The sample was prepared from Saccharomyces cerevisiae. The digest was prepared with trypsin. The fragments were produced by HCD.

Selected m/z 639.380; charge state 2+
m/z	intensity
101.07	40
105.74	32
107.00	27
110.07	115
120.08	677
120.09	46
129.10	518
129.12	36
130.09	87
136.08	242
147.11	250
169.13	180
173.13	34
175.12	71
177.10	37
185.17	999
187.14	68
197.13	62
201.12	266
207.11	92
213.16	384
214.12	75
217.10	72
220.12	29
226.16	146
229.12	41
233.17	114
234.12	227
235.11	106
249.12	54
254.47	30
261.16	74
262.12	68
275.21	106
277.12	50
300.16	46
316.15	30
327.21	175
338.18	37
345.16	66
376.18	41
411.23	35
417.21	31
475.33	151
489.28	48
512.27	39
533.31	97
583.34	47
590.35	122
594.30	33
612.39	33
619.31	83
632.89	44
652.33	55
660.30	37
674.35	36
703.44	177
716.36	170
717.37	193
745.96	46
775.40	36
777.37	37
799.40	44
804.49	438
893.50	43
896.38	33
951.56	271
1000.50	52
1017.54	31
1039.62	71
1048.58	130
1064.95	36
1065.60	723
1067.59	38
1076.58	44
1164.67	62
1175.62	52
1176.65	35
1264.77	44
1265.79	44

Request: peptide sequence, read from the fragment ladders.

The precursor, m/z 639.380 with charge state 2+, has neutral mass 1276.745 Da.

From a start of water plus a proton (19.018), the y ions read from the C-terminal end:
y1 147.11: +128.09 = K
y2 275.21: +128.10 = K
y4 475.33: +200.12 = tentatively L/I + S, or T + V, order unknown
y5 590.35: +115.02 = D
y6 703.44: +113.09 = L/I
y7 804.49: +101.05 = T
y8 951.56: +147.07 = F
y9 1065.60: +114.04 = N
y10 1164.67: +99.07 = V
Whole peptide (MH+) minus the last y ion: 113.08 = L/I

From a start of one proton (1.007), the b ions read from the N-terminal end:
b2 213.16: +212.15 = tentatively L/I + V, order unknown
b3 327.21: +114.05 = N

That gives LVNFTLD(200.12 Da)KK; these steps do not settle the rest. Leu and Ile weigh the same, so both are written L.

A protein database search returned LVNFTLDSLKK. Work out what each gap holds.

The gap of 200.12 is SL, calculated 200.116.
The peptide's calculated mass is 1276.739 Da.

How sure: confident
Fragment assignments:
  120.08 F immonium
  129.10 y1-H2O
  130.09 y1-NH3
  147.11 y1
  173.13 int(SL-CO)
  185.17 a2
  201.12 int(SL)
  213.16 b2
  214.12 int(VN)
  229.12 int(LD)
  234.12 int(NF-CO)
  249.12 int(FT)
  262.12 int(NF)
  275.21 y2
  316.15 int(LDS)
  327.21 b3
  475.33 y4
  533.31 y9^2
  590.35 y5
  703.44 y6
  804.49 y7
  951.56 y8
  1048.58 y9-NH3
  1065.60 y9
  1164.67 y10